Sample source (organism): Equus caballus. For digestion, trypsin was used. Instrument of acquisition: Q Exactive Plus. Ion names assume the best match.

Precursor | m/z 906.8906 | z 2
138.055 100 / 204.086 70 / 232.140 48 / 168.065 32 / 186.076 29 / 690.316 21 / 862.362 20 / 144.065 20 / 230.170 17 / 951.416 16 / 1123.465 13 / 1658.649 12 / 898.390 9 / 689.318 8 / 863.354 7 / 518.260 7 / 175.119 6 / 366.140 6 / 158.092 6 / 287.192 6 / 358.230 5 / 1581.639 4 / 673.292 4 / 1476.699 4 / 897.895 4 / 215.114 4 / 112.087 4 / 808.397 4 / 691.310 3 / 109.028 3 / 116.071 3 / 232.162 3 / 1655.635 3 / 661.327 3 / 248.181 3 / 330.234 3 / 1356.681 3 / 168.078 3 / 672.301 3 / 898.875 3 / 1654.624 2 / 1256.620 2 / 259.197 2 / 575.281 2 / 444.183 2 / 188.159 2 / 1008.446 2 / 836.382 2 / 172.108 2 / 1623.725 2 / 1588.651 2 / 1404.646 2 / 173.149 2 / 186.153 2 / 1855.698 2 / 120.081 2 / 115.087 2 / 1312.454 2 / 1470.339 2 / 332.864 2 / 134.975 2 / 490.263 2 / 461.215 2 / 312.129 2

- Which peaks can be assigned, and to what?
  232.140 -> y2, 690.316 -> y6, 862.362 -> y8, 230.170 -> cleaved tag, 951.416 -> b7, 1123.465 -> b9, 898.390 -> precursor-NH3++, 689.318 -> b5, 518.260 -> b3, 175.119 -> y1, 158.092 -> y1-NH3, 287.192 -> b1, 358.230 -> b2, 1581.639 -> b13, 673.292 -> y6-NH3, 897.895 -> precursor-H2O++, 215.114 -> y2-NH3, 112.087 -> Imm-R-NH3, 808.397 -> a6, 661.327 -> a5, 330.234 -> a2, 672.301 -> b5-NH3, 259.197 -> a1, 575.281 -> b4, 444.183 -> y4-NH3, 1008.446 -> b8, 836.382 -> b6, 120.081 -> Imm-F, 490.263 -> a3, 461.215 -> y4

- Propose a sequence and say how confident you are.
  [+229.1629]-GAC[+57.0215]GNFDGDQTNDGR
Probability: 99%
Other contenders: none

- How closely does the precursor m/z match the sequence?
  The calculated m/z comes out at 906.8921, for an error of -1.6 ppm.

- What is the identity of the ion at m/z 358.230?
  m/z 358.230 is labelled b2, which refers to the first 2 residues (GA), charge 1+.

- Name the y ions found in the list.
  y1, y2, y4, y6 and y8.